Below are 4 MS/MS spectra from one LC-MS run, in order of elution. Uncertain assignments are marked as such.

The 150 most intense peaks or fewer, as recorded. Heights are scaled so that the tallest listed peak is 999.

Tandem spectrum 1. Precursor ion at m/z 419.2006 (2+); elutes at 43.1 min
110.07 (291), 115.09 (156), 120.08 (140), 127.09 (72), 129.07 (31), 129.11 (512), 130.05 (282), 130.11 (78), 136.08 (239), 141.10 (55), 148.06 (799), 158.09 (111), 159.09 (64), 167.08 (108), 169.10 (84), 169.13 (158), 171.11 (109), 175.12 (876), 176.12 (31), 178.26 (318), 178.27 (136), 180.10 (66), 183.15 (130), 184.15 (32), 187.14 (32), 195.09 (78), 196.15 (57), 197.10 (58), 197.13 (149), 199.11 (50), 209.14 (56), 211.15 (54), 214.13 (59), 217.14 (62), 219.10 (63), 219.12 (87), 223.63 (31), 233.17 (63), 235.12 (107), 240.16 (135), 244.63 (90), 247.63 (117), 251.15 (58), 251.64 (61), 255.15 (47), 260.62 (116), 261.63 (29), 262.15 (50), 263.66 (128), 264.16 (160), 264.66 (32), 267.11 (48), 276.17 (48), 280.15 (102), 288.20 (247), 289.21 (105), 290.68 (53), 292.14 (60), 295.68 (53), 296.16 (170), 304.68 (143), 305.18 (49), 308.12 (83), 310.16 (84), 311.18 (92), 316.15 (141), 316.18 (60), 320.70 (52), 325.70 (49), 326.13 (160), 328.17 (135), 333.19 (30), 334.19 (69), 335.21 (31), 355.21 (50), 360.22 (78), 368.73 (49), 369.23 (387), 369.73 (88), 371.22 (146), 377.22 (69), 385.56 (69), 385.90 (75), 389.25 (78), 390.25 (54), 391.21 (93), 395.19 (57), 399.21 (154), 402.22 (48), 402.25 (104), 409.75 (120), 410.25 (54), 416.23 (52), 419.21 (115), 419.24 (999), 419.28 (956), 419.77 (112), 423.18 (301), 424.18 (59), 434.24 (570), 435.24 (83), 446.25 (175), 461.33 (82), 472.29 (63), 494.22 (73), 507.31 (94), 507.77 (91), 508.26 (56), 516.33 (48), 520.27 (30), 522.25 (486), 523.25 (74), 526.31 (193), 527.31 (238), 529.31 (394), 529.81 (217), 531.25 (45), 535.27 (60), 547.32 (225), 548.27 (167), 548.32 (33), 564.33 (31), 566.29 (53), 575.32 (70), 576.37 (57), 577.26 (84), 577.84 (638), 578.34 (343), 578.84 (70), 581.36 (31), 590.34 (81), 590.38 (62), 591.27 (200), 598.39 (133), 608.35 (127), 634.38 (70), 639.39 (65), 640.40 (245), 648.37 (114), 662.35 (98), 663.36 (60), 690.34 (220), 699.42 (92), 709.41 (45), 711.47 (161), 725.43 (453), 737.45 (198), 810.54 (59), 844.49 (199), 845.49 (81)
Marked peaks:
148.06	y1
219.10	y2
316.15	y3
197.13	b2
334.19	b3
391.21	b4
522.25	b5
261.63	b5²⁺
310.16	b6²⁺
690.34	b7
130.05	y1-H2O
316.18	b3-H2O
169.13	a2
662.35	a7
110.07	imm H
523.25	b5 M+1
What it could be: {"VPHGMPAE": "moderate"}

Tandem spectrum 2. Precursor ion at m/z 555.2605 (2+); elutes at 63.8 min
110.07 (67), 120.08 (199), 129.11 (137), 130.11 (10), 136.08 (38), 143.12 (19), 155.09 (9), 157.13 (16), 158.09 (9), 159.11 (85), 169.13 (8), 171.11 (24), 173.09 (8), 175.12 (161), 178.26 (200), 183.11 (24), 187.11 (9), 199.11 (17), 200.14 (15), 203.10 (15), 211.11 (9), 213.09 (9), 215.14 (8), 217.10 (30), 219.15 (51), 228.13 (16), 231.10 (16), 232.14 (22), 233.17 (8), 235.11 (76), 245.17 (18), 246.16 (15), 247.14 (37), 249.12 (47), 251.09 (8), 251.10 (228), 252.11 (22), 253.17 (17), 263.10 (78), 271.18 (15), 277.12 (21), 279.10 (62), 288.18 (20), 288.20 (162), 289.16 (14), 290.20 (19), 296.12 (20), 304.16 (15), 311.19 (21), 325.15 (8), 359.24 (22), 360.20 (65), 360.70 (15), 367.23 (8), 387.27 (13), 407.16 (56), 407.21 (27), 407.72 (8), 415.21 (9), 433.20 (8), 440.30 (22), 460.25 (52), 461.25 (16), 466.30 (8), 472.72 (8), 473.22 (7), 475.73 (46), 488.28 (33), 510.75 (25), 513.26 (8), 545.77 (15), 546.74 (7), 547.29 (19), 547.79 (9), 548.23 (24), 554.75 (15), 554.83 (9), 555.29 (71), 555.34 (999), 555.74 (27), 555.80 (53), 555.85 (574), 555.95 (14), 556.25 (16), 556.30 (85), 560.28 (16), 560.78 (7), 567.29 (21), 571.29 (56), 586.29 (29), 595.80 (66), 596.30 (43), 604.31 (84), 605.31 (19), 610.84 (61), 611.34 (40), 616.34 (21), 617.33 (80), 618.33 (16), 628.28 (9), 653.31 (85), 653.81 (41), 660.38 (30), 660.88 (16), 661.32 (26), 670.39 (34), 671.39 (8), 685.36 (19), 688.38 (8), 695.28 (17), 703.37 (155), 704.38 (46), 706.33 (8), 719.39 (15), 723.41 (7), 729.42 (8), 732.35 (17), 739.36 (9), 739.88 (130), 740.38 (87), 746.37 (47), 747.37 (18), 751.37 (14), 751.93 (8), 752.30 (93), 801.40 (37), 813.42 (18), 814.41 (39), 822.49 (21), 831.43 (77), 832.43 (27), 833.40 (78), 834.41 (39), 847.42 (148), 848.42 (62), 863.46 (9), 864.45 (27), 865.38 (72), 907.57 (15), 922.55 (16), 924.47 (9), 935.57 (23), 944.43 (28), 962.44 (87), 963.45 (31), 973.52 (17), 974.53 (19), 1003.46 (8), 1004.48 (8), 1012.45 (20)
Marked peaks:
175.12	y1
288.20	y2
359.24	y3
488.28	y4
617.33	y5
746.37	y6
847.42	y7
962.44	y8
263.10	b2
158.09	y1-NH3
271.18	y2-NH3
415.21	y7-H2O²⁺
944.43	y8-H2O
472.72	y8-H2O²⁺
235.11	a2
120.08	imm F
473.22	y8-H2O²⁺ M+1
618.33	y5 M+1
747.37	y6 M+1
848.42	y7 M+1
963.45	y8 M+1
What it could be: {"FDTEEEAIR": "very strong"}

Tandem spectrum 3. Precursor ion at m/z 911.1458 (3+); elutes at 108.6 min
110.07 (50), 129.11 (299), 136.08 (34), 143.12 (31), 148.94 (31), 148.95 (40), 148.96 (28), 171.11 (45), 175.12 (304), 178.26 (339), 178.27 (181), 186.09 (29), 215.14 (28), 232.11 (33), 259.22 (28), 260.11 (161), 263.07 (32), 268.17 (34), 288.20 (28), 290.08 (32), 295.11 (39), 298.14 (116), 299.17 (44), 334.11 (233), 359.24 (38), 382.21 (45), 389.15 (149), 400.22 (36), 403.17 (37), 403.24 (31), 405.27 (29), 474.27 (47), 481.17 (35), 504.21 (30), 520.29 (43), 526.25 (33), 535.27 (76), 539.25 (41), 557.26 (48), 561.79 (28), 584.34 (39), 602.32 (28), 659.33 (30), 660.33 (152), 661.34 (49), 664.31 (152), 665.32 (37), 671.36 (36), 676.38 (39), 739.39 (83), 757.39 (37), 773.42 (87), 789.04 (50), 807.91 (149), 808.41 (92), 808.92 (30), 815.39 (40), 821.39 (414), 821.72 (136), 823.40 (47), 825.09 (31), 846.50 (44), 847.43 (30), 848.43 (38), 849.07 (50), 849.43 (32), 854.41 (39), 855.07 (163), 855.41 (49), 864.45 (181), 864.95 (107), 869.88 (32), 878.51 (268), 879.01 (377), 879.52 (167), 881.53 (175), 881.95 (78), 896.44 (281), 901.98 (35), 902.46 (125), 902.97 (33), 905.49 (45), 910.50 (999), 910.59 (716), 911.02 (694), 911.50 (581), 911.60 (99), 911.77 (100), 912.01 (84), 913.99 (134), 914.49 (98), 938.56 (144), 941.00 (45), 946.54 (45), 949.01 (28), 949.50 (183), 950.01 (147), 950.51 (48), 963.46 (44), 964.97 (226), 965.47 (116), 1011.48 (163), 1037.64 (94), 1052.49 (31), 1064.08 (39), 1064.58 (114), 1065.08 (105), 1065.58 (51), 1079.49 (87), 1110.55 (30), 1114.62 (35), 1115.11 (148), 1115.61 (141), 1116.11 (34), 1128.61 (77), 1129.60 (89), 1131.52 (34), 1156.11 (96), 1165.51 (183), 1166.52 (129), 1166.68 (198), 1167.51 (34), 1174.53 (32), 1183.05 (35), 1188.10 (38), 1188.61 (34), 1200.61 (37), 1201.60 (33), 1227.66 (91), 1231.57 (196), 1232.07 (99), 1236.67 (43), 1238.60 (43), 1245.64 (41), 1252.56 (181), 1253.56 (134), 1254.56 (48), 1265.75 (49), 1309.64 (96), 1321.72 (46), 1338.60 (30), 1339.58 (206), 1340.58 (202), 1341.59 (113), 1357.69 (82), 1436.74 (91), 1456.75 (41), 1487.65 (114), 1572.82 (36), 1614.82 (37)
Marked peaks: none made
What it could be: no reliable match

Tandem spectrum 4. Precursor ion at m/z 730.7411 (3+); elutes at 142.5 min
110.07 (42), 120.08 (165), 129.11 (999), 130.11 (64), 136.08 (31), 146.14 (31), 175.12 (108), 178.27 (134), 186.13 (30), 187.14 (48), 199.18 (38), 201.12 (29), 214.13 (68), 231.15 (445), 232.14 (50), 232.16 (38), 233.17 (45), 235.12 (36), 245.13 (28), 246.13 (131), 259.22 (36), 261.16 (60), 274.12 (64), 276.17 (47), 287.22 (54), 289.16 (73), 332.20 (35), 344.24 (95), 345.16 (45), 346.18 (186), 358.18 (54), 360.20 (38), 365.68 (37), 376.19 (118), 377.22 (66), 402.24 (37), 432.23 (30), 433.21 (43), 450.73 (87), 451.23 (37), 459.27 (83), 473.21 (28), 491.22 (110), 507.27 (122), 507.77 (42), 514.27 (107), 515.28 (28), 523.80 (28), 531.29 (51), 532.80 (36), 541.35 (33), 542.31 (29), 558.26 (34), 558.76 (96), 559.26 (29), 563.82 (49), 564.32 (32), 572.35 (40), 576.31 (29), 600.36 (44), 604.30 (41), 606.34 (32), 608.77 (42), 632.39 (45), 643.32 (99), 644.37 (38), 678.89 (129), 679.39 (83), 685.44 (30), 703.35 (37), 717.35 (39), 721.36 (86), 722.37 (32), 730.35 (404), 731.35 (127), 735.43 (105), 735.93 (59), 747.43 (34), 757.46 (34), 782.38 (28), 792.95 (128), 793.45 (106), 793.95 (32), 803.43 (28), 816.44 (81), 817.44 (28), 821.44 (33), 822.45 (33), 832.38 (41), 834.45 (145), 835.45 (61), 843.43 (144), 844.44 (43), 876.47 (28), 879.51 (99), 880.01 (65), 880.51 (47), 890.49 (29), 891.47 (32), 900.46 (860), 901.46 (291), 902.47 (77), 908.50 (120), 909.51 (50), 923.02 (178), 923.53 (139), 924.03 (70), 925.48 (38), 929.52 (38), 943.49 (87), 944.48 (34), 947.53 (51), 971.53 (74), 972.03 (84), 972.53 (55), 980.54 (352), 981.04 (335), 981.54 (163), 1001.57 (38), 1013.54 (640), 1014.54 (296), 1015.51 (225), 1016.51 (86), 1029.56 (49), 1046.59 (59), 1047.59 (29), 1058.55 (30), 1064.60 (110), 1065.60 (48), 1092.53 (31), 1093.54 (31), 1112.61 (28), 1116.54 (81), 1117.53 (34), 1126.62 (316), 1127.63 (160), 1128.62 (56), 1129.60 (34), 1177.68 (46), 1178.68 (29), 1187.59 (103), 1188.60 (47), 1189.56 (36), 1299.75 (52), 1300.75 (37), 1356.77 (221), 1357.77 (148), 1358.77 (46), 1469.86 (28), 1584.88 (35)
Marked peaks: none made
What it could be: not identified

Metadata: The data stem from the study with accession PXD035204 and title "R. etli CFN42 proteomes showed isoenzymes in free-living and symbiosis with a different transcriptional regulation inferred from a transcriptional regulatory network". The sample comes from Rhizobium etli CFN 42. Experimental condition: strain: CFN42; material: free-living cells; setting: free-living culture; time: 6 h growth; medium: minimal medium with ammonium chloride and succinate. Digestion of the proteins employed trypsin. Fragmentation by HCD; spectra measured on LTQ.